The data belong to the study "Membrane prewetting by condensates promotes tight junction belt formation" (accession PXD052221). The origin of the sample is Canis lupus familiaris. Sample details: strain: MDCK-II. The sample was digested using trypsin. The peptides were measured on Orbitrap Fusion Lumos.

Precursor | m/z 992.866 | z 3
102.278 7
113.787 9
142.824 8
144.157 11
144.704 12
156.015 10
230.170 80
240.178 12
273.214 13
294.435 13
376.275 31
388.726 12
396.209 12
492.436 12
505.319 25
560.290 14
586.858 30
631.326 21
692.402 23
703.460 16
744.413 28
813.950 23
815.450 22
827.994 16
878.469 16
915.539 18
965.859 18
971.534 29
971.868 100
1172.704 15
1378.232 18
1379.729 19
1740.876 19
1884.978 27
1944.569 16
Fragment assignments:
* 376.275 = y1
* 505.319 = y2
* 703.460 = y4
* 560.290 = b3
* 631.326 = b4
* 744.413 = b5
* 815.450 = b6
* 1172.704 = b7
* 586.858 = b7^2
* 692.402 = b9^2
* 813.950 = b11^2
* 878.469 = b12^2
* 1884.978 = b13
* 915.539 = y6-CH4SO
* 971.534 = precursor-CH4SO^3
* 230.170 = tag ion
Sequence: [TMT6plex]-DQSALAK[TMT6plex]PNQDEELM[Oxidation]EVVEK[TMT6plex]
Chance of being right: 0.99
Mods: a TMT 6/10/11-plex tag on the N-terminus, a TMT 6/10/11-plex tag on K7, oxidation on M15 and a TMT 6/10/11-plex tag on K20
Calculated mass: 2975.5730 Da
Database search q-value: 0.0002
Organism: Canis lupus
Residues whose order the peaks leave open: D1-S3, P8-N9, Q10-D11, L14-E16